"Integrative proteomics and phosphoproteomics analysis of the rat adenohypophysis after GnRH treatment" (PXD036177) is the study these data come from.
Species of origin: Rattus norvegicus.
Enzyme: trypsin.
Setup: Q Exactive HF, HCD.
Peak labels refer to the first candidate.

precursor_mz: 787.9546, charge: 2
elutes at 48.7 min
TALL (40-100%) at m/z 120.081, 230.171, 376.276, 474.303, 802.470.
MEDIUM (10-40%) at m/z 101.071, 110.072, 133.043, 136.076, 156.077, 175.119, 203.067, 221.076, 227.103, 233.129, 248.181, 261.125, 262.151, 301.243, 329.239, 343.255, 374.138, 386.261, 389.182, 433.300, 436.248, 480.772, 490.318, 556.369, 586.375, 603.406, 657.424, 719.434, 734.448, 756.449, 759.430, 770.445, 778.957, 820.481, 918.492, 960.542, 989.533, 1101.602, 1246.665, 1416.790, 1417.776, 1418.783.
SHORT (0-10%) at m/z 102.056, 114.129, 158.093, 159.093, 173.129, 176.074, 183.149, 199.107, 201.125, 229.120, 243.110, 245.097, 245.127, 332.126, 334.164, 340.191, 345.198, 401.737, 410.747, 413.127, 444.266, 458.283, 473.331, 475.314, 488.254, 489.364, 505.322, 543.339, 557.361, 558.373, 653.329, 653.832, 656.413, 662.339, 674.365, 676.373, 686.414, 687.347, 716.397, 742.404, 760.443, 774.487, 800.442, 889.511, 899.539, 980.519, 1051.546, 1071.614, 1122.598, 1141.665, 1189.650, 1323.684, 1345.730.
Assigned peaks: 175.119 y1 +R | 262.151 y2 +S | 474.303 y4 +LV | 918.492 y8 | 989.533 y9 +A | 1189.650 y11 +SI | 1246.665 y12 +G | 329.239 b1 +(tmt)-V | 386.261 b2 +G | 586.375 b4 +SI | 899.539 b7 +AEL | 1101.602 b9 +SD | 158.093 y1-NH3 | 245.127 y2-NH3 | 301.243 a1 | 778.957 prec-H2O++ | 102.056 immonium E | 230.171 tag ion
Top candidate: (tmt)-VGSIAELSDLVSR
Confidence: 0.99
Other candidates: none found
Modifications: a TMT 6/10/11-plex tag on the N-terminus; Formula: C65[13C]4H120N17[15N]O23; Calculated monoisotopic mass: 1573.8878 Da; Precursor mass error: +4.3 ppm; Bonds covered: 8 of 12; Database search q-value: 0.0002; Precursor neutral mass: 1573.895 Da; Stretches of unproven order: S3-I4, E6-L7, S8-D9, L10-V11